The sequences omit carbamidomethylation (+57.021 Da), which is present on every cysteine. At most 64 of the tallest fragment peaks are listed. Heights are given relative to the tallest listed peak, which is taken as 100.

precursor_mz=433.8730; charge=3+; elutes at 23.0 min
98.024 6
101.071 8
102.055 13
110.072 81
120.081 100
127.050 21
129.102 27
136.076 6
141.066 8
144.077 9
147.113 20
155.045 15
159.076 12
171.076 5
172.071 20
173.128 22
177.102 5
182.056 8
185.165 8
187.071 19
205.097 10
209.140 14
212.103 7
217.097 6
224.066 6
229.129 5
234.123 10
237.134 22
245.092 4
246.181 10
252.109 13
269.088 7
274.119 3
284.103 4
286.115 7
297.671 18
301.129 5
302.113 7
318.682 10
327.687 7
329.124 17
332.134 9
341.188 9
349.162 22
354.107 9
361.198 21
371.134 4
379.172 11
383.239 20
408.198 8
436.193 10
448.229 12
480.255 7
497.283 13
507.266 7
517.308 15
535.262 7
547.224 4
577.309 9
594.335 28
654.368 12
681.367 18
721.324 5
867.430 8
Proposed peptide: NGNFGESPNHVK
Estimated confidence: confident
Modifications: none
Precursor error: -2.5 ppm
Share of listed intensity explained: 67%
Bonds covered: 9 of 11
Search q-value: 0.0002
From protein: Translation machinery-associated protein 10 (TMA10, Q06177)
Observed mass: 1298.597 Da
Peak identities: 147.113 -> y1 +K | 246.181 -> y2 +V | 383.239 -> y3 +H | 497.283 -> y4 +N | 594.335 -> y5 +P | 297.671 -> y5^2+ | 681.367 -> y6 +S | 341.188 -> y6^2+ | 867.430 -> y8 +GE | 172.071 -> b2 +NG | 286.115 -> b3 +N | 129.102 -> y1-H2O | 480.255 -> y4-NH3 | 577.309 -> y5-NH3 | 155.045 -> b2-NH3 | 269.088 -> b3-NH3 | 144.077 -> a2 | 159.076 -> GE-CO internal | 177.102 -> FG-CO internal | 187.071 -> GE internal | 205.097 -> FG internal | 209.140 -> HV-CO internal | 212.103 -> PN internal | 237.134 -> HV internal | 252.109 -> NH internal | 349.162 -> PNH internal | 436.193 -> SPNH internal | 448.229 -> PNHV internal | 102.055 -> imm(E) | 110.072 -> imm(H) | 120.081 -> imm(F)

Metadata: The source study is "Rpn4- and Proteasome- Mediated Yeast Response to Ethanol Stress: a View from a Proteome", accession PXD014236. The sample was prepared from Saccharomyces cerevisiae. The sample: medium: YPD. The protease here was trypsin. Instrument: Q Exactive HF.